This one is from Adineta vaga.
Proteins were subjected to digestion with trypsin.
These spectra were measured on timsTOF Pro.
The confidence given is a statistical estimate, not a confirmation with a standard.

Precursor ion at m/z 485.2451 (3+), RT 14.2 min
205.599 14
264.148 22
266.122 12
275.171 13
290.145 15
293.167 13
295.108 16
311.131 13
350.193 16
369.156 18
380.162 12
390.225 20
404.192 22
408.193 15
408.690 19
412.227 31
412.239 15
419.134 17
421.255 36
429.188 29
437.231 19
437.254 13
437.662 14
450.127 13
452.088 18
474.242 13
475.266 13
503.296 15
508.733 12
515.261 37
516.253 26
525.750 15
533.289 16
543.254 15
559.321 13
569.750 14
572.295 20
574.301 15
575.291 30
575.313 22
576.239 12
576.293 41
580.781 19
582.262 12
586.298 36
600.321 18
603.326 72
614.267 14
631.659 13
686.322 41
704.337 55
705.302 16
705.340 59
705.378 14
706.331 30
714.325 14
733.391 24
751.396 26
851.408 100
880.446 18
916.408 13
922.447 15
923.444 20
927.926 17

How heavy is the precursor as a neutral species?
It comes to 1452.713 Da, via (m/z − 1.00728) × 3.

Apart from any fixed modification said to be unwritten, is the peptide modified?
No modification to report.

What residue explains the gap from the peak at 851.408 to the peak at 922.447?
The step is 71.039; alanine (A) has residue mass 71.037 and matches it.

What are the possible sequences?
KFQQAFEYHQK
Probability: 99%

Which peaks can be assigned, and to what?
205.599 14 ?
264.148 22 ?
266.122 12 ?
275.171 13 y2
290.145 15 ?
293.167 13 ?
295.108 16 ?
311.131 13 ?
350.193 16 ?
369.156 18 ?
380.162 12 ?
390.225 20 ?
404.192 22 int FQQ
408.193 15 ?
408.690 19 ?
412.227 31 y3
412.239 15 ?
419.134 17 ?
421.255 36 ?
429.188 29 int YHQ
437.231 19 ?
437.254 13 ?
437.662 14 ?
450.127 13 ?
452.088 18 ?
474.242 13 ?
475.266 13 ?
503.296 15 ?
508.733 12 ?
515.261 37 b4-NH3
516.253 26 ?
525.750 15 y8^2
533.289 16 ?
543.254 15 ?
559.321 13 ?
569.750 14 ?
572.295 20 ?
574.301 15 ?
575.291 30 y4
575.313 22 ?
576.239 12 ?
576.293 41 ?
580.781 19 y9-H2O^2
582.262 12 ?
586.298 36 b5-NH3
600.321 18 ?
603.326 72 b5
614.267 14 ?
631.659 13 ?
686.322 41 y5-H2O
704.337 55 y5
705.302 16 ?
705.340 59 ?
705.378 14 ?
706.331 30 ?
714.325 14 ?
733.391 24 ?
751.396 26 ?
851.408 100 y6
880.446 18 ?
916.408 13 ?
922.447 15 y7
923.444 20 ?
927.926 17 ?

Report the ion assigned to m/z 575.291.
At m/z 575.291 the ion is y4, which denotes the last 4 residues (YHQK), charge 1+.

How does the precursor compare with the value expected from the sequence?
By calculation the m/z is 485.2456, which means an error of -1.0 ppm.